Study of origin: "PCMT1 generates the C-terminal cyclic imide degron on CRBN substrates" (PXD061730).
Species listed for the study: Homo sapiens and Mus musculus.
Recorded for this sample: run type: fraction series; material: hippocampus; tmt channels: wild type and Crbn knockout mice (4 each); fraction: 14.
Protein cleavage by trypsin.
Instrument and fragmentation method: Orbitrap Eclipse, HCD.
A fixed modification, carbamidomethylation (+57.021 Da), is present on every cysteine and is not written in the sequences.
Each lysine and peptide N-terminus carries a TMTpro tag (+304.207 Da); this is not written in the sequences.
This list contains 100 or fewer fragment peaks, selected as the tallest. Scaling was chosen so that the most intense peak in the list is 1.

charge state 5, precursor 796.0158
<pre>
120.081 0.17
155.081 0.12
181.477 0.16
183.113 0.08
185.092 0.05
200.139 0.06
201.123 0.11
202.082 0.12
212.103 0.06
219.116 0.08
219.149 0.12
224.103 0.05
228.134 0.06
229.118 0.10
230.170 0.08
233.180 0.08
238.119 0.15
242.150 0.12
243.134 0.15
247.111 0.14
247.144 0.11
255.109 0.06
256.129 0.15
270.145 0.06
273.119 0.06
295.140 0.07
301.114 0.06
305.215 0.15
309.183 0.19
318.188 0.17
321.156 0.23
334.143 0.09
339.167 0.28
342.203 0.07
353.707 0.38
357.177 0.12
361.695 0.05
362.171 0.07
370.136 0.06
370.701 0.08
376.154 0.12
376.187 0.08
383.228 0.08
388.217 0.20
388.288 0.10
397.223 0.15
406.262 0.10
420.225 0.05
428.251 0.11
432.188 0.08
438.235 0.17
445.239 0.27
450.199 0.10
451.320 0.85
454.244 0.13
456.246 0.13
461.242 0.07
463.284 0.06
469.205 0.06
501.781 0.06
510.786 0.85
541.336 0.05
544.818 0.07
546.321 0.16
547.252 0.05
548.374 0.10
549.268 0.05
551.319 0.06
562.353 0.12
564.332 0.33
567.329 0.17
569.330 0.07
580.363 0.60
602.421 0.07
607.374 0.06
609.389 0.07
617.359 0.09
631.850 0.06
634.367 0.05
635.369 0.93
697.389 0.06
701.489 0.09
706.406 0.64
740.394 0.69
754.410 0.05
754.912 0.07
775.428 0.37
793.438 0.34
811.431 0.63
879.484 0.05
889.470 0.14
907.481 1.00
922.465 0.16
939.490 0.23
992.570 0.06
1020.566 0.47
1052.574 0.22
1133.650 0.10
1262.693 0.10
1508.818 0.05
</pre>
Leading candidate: TGTAASNLIEVFVDGQSVM[Oxidation]VEPGTTVLQACEK, likely, 70%; else TGTAASNLIEVFVDGQSVMVEP[Oxidation]GTTVLQACEK, long shot, 25%
Too few site-determining ions to place the modification firmly.
Protein match: NADH-ubiquinone oxidoreductase 75 kDa subunit, mitochondrial (Ndufs1, Q91VD9); Residues: 24-55; Protein's organism: Mus musculus; Precursor neutral mass: 3975.043 Da
What each peak is (best match):
m/z 120.081: imm(F)
m/z 155.081: int PG
m/z 183.113: int TV-H2O
m/z 200.139: int NL-CO
m/z 201.123: int TV
m/z 202.082: int SN
m/z 219.116: int VM[Oxidation]-CO
m/z 219.149: int VF-CO
m/z 228.134: int NL
m/z 229.118: int EV
m/z 238.119: int PGT-H2O
m/z 242.150: int LQ
m/z 243.134: int IE
m/z 247.111: int VM[Oxidation]
m/z 247.144: int VF
m/z 255.109: int ASN-H2O
m/z 256.129: int PGT
m/z 273.119: int ASN
m/z 301.114: int DGQ
m/z 305.215: intact tag
m/z 334.143: int SVM[Oxidation]
m/z 342.203: int IEV
m/z 357.177: int PGTT
m/z 361.695: y3-H2O++
m/z 362.171: int FVD
m/z 370.701: y3++
m/z 376.154: int M[Oxidation]VE
m/z 376.187: int EVF
m/z 406.262: b1
m/z 428.251: int SNLI
m/z 451.320: y1
m/z 456.246: int PGTTV
m/z 461.242: y5-H2O++
m/z 463.284: b2
m/z 546.321: b3-H2O
m/z 562.353: y2-H2O
m/z 564.332: b3
m/z 569.330: int PGTTVL
m/z 580.363: y2
m/z 607.374: a4
m/z 617.359: b4-H2O
m/z 635.369: b4
m/z 706.406: b5
m/z 740.394: y3
m/z 754.410: y11++
m/z 754.912: y11++ 13C
m/z 775.428: b6-H2O
m/z 793.438: b6
m/z 811.431: y4
m/z 879.484: a7
m/z 889.470: b7-H2O
m/z 907.481: b7
m/z 922.465: y5-NH3
m/z 939.490: y5
m/z 992.570: a8
m/z 1020.566: b8
m/z 1052.574: y6
m/z 1133.650: b9
m/z 1262.693: b10
m/z 1508.818: b12